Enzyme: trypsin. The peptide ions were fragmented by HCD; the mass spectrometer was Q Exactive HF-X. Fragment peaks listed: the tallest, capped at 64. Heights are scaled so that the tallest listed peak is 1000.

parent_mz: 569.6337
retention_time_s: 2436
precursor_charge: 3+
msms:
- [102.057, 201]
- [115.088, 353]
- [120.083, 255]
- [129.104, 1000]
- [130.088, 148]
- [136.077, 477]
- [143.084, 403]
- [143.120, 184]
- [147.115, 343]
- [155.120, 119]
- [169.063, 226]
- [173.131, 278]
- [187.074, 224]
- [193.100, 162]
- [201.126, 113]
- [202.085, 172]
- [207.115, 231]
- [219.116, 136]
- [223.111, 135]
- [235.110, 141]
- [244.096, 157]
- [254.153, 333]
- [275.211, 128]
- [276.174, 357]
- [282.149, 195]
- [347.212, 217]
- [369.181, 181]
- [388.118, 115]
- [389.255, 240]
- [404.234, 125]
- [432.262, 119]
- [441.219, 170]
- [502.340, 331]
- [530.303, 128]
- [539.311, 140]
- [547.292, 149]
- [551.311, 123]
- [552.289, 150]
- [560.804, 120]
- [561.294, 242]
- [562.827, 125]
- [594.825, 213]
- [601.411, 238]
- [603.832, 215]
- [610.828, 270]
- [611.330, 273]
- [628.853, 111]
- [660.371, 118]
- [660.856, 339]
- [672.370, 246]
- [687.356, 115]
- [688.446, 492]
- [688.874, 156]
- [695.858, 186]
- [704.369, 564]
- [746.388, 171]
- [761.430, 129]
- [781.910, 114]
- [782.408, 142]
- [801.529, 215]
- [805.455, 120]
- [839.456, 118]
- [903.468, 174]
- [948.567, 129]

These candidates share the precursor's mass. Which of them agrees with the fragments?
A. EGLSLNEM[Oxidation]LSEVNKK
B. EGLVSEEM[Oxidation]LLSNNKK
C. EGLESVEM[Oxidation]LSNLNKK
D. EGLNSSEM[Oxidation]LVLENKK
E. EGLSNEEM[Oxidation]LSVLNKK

It is E, EGLSNEEM[Oxidation]LSVLNKK.

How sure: very strong
Peak identities:
* 102.057 = a1
* 129.104 = y1-H2O
* 130.088 = y1-NH3
* 147.115 = y1
* 169.063 = b2-H2O
* 187.074 = b2
* 275.211 = y2
* 282.149 = b3-H2O
* 369.181 = b4-H2O
* 389.255 = y3
* 502.340 = y4
* 530.303 = y9-H2O(2+)
* 539.311 = y9(2+)
* 594.825 = y10-H2O(2+)
* 601.411 = y5
* 603.832 = y10(2+)
* 628.853 = y11-CH4SO(2+)
* 660.856 = y11(2+)
* 672.370 = y12-CH4SO(2+)
* 688.446 = y6
* 695.858 = y12-NH3(2+)
* 704.369 = y12(2+)
* 801.529 = y7
* 948.567 = y8